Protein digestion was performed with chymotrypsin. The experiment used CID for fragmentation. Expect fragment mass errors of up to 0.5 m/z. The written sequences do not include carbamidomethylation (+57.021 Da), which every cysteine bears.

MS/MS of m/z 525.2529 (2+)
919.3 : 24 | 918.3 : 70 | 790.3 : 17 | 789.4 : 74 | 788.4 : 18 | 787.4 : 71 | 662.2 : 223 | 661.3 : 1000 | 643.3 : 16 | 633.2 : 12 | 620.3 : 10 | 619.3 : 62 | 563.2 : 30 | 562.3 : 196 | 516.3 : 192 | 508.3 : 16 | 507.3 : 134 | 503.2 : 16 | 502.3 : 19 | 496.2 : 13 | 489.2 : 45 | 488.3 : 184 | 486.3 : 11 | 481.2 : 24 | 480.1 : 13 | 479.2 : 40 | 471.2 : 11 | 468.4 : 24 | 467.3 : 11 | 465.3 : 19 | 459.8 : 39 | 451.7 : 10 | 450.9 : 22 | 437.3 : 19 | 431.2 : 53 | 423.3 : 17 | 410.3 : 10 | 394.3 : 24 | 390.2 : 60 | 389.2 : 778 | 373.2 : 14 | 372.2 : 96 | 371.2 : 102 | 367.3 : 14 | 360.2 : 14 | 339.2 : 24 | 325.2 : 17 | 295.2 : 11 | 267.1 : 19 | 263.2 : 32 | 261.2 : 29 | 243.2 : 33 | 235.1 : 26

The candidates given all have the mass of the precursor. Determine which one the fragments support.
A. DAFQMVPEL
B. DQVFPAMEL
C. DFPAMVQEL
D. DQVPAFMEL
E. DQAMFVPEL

C, DFPAMVQEL. Ion matches (b and y): 3 for A, 3 for B, 12 for C, 3 for D and 3 for E.

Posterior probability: 0.99
Fragment assignments: 261.2 is y2, 389.2 is y3, 488.3 is y4, 619.3 is y5, 787.4 is y7, 263.2 is b2, 431.2 is b4, 562.3 is b5, 661.3 is b6, 789.4 is b7, 918.3 is b8, 243.2 is y2-H2O, 371.2 is y3-H2O, 235.1 is a2, 516.3 is precursor-H2O 2+, 390.2 is y3 M+1, 489.2 is y4 M+1, 563.2 is b5 M+1, 620.3 is y5 M+1, 662.2 is b6 M+1, 788.4 is y7 M+1, 790.3 is b7 M+1, 919.3 is b8 M+1